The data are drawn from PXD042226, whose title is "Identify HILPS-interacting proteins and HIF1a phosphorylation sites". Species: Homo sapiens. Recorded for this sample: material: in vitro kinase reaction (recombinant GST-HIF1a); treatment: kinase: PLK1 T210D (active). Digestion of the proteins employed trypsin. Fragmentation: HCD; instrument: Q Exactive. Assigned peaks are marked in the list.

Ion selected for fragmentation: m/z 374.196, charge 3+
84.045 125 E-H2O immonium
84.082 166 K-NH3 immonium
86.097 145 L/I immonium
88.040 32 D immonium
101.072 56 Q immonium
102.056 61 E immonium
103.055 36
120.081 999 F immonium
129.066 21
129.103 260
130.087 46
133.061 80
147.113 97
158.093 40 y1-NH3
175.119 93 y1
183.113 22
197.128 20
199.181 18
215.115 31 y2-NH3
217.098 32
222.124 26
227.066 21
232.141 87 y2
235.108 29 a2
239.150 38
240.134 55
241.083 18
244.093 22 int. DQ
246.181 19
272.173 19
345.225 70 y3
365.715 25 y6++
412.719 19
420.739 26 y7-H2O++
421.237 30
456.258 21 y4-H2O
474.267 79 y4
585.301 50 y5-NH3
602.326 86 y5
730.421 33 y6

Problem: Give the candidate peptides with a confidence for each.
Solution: FDQKQELGR - 0.99

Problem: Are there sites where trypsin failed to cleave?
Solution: 1 altogether: after K4.

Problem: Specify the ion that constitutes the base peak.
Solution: The peak at m/z 120.081 comes from F immonium, that is, the immonium ion of phenylalanine.